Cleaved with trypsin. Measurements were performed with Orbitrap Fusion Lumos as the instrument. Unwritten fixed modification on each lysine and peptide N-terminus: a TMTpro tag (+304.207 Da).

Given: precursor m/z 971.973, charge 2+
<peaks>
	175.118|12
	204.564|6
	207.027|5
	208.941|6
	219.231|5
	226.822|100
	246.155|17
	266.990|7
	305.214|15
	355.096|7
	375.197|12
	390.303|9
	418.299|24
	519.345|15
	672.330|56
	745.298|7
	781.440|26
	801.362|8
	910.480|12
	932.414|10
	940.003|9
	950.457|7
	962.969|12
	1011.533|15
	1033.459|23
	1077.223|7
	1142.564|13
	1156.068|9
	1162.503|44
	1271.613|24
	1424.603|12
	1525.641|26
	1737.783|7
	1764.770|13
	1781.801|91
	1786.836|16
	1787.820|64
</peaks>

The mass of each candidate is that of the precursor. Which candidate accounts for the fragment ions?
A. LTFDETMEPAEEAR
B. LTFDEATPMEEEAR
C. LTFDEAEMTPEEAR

A, sequence LTFDETMEPAEEAR. Matching b and y ions: 17 for A, 11 for B and 11 for C.

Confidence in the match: very high
Ions assigned: y1 175.118 | y2 246.155 | intact tag 305.214 | y3 375.197 | a1 390.303 | b1 418.299 | b2 519.345 | y6 672.330 | b4 781.440 | y7 801.362 | b5 910.480 | y8 932.414 | prec-H2O++ 962.969 | b6 1011.533 | y9 1033.459 | b7 1142.564 | y10 1162.503 | b8 1271.613 | y12 1424.603 | y13 1525.641